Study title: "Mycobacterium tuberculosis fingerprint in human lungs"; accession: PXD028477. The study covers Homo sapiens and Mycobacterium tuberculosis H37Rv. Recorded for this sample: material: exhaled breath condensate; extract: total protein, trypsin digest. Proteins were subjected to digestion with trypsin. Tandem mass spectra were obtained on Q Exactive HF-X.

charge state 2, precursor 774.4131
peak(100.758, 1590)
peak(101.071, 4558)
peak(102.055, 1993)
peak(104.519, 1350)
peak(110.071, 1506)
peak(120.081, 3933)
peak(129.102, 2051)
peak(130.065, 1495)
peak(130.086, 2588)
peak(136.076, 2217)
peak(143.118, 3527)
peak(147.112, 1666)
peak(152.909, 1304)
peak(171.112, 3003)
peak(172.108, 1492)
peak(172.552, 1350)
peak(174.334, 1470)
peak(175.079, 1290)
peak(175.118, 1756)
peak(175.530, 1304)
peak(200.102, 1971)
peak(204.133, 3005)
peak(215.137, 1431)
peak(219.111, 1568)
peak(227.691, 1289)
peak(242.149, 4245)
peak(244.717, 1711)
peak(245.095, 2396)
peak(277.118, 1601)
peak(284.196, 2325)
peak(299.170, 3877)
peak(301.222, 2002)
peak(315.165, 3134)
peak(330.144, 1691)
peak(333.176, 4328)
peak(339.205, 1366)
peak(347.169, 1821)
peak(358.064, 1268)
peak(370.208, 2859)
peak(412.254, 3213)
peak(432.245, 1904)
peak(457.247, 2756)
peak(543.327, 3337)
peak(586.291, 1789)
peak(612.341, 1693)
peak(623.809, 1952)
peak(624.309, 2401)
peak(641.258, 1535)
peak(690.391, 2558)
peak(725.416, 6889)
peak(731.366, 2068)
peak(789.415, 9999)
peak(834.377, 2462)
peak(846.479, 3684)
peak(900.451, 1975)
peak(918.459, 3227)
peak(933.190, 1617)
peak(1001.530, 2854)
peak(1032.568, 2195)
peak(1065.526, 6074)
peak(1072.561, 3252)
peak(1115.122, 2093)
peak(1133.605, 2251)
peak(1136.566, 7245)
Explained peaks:
y1 147.112
y2 204.133
y3 333.176
y4 432.245
y7 789.415
y8 918.459
y9 1065.526
y10 1136.566
b2 171.112
b3 284.196
b4 412.254
y1-H2O 129.102
y1-NH3 130.086
y3-H2O 315.165
y7-CH4SO 725.416
y8-H2O 900.451
y9-CH4SO 1001.530
y10-CH4SO 1072.561
y11-H2O 2+ 623.809
b6-H2O 612.341
a2 143.118
internal-QA-CO 172.108
internal-QA 200.102
internal-AF 219.111
internal-IQ 242.149
internal-PM(+15.99) 245.095
internal-FE 277.118
internal-GIQ 299.170
internal-QAF 347.169
internal-GIQA 370.208
internal-PM(+15.99)LV 457.247
internal-PM(+15.99)LVE 586.291
Imm-Q 101.071
Imm-E 102.055
Imm-F 120.081
y11-H2O 2+ M+1 624.309
Plausible peptides: {"LGIQAFEPM(+15.99)LVEGK": "confident"}
PTMs: oxidation on M9
Monoisotopic mass: 1546.8065 Da
Precursor mass error: +3.3 ppm
Intensity explained: 69%
Protein match: DNA-directed RNA polymerase subunit beta' (rpoC, P9WGY7)
Location: 507-520
Protein's organism: Mycobacterium tuberculosis
Measured neutral mass: 1546.812 Da